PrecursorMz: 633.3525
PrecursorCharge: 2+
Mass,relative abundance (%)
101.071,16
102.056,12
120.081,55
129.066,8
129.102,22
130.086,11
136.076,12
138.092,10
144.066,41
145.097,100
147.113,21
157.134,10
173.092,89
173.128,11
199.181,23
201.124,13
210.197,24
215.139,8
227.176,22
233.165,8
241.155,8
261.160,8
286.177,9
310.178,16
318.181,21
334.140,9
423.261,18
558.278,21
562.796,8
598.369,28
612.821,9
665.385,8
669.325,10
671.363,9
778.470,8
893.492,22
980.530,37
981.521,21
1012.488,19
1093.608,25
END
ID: TALSDIE[Methyl]VIYK
Estimated probability: 0.90
Competing matches: nothing close
Molecular formula: C58H96N12O19
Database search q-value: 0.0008
Source protein: Valine--tRNA ligase (valS, Q05873)
Organism: Bacillus subtilis
Neutral mass: 1264.690 Da
Explained peaks:
147.11  y1+ +K
310.18  y2+ +Y
423.26  y3+ +I
665.39  y5+ +E[Methyl]V
778.47  y6+ +I
893.49  y7+ +D
980.53  y8+ +S
1093.61  y9+ +L
173.09  b2+ +TA
286.18  b3+ +L
129.10  y1-H2O+
130.09  y1-NH3+
145.10  a2+
173.13  LS-CO internal
201.12  LS internal
136.08  Imm-Y

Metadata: Taxonomy: Bacillus subtilis subsp. subtilis str. 168. Sample details: strain: 168. The digestion used trypsin. Data were collected on Q Exactive.